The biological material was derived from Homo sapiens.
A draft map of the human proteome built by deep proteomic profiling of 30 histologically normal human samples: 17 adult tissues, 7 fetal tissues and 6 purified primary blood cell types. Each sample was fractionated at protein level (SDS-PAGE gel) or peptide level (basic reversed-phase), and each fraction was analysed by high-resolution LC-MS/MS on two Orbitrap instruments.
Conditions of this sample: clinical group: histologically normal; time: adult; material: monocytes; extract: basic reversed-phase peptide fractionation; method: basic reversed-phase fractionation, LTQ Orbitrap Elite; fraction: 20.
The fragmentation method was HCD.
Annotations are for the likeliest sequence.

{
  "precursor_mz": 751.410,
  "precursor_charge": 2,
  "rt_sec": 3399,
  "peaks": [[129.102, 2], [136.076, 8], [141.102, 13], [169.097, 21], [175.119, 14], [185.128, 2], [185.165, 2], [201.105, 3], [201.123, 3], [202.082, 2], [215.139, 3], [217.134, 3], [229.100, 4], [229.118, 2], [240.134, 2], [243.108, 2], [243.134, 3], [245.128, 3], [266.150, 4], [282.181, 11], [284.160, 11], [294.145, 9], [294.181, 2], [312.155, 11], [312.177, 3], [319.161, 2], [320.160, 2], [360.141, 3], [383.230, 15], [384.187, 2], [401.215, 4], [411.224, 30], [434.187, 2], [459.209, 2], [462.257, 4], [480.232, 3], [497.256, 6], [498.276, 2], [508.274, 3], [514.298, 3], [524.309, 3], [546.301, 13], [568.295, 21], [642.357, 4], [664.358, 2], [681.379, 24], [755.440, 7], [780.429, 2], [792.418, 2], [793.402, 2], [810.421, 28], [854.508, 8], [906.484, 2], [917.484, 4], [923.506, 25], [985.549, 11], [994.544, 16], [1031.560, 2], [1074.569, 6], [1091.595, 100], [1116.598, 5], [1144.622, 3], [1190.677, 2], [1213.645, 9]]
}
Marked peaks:
mz,ion
175.119,y1 +R
312.177,y2 +H
497.256,y4 +NA
568.295,y5 +A
681.379,y6 +I
810.421,y7 +E
923.506,y8 +L
462.257,y8++
994.544,y9 +A
1091.595,y10 +P
546.301,y10++
312.155,b3 +(-17.03)-QSI
411.224,b4 +V
508.274,b5 +P
664.358,b13++
480.232,y4-NH3
792.418,y7-H2O
793.402,y7-NH3
906.484,y8-NH3
1074.569,y10-NH3
294.145,b3-H2O
284.160,a3
383.230,a4
141.102,int PA-CO
169.097,int PA
185.128,int AL
201.123,int SI
215.139,int LE-CO
243.134,int LE
282.181,int PAL
524.309,int PALEI
Sequence: (-17.03)-QSIVPALEIANAHR
Est. probability: 99%
Competing matches: none found
Modifications: cyclisation to pyroglutamate on the N-terminus
Share of listed intensity explained: 78%
Source protein: 60 kDa heat shock protein, mitochondrial (HSPD1, P10809)
Protein positions: 255-268
Taxon: Homo sapiens
Order not shown by the fragments: Q1-I3, N11-A12